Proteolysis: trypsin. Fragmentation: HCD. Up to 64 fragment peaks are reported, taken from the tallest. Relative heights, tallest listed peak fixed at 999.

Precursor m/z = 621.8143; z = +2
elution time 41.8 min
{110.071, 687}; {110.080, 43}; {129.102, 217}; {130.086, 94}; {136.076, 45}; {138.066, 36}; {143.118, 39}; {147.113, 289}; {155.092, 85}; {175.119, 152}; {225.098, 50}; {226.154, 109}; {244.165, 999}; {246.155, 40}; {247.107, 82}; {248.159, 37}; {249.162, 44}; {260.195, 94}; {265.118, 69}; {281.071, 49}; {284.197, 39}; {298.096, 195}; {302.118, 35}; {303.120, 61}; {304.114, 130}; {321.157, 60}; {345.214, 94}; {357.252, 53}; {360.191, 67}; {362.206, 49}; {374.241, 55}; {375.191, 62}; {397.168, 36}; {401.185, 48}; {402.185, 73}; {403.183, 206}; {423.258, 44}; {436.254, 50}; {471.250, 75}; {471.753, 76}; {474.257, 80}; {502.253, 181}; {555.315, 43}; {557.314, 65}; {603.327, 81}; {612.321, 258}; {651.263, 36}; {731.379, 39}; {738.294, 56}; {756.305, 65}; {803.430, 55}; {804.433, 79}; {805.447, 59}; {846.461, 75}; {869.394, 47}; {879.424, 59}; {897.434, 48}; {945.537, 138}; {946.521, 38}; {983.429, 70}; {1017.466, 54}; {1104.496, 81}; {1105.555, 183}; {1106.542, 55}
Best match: HC[Carbamidomethyl]VNSASLNLK
P(correct): 99%
Other possibilities: nothing close
PTMs: carbamidomethylation on C2
Calculated mass: 1241.6187 Da
Precursor error: -3.7 ppm
Observed mass: 1241.614 Da
Residues the ladder does not order: N4-S7
Identified fragments:
110.071: imm H
129.102: y1-H2O
130.086: y1-NH3
147.113: y1
260.195: y2
298.096: b2
374.241: y3
397.168: b3
651.263: b6-H2O
738.294: b7-H2O
756.305: b7
846.461: y8
869.394: b8
945.537: y9
983.429: b9
1105.555: y10